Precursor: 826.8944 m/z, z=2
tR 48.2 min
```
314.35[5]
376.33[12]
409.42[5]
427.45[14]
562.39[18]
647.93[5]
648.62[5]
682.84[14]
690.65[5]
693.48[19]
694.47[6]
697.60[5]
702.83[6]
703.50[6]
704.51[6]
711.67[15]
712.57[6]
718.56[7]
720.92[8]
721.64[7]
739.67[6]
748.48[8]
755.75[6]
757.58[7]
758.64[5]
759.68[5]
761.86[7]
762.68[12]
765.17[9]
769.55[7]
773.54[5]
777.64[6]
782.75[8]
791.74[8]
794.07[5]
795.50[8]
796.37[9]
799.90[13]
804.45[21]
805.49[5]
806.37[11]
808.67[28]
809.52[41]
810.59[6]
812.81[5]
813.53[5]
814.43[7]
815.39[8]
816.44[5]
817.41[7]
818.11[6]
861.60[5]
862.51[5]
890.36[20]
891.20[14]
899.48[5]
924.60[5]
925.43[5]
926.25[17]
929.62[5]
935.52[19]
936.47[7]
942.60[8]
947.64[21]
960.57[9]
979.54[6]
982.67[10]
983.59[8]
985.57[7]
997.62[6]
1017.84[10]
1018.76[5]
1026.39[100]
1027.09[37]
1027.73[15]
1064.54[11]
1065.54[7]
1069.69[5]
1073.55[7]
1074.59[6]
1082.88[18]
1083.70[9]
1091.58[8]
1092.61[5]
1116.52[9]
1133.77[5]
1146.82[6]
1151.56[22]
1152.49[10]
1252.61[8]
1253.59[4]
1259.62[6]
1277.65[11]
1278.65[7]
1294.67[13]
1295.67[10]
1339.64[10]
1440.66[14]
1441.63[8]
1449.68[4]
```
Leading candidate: VLTSTSEIEMWGDGK 99%
Modified residues: none; Molecular formula: C71H113N17O26S; Calculated monoisotopic mass: 1651.7763 Da; Mass error: -1.3 ppm; Explained intensity: 28%; Protein match: NAD-dependent epimerase/dehydratase domain-containing protein (CHLRE_01g019250v5, A8HPS2); Organism: Chlamydomonas reinhardtii; Residues whose order the peaks leave open: V1-L2, I8-E9, G12-D13, G14-K15
Interpreted peaks:
ion	m/z
y10	1151.56
y7-H2O	804.45
y6	693.48
y8	935.52
y5	562.39
y13	1440.66
y4	376.33
b11	1277.65
y9	1064.54
y12	1339.64
y10+i	1152.49
b9	960.57
y13+i	1441.63
y13(2+)	720.92
b10	1091.58
b9-H2O	942.60
y11	1252.61
y8+i	936.47
b7	718.56
b10-H2O	1073.55
b11+i	1278.65
y9+i	1065.54
b11-H2O	1259.62
y6+i	694.47
b10-H2O+i	1074.59
b8-H2O	813.53
b10+i	1092.61
b3	314.35
y11+i	1253.59
b13	1449.68

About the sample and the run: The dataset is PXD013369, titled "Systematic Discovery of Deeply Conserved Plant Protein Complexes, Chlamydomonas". Taxonomy: Chlamydomonas reinhardtii. Enzyme used for proteolysis: trypsin. Spectra were acquired by CID fragmentation. Fragment tolerance: 0.5 m/z.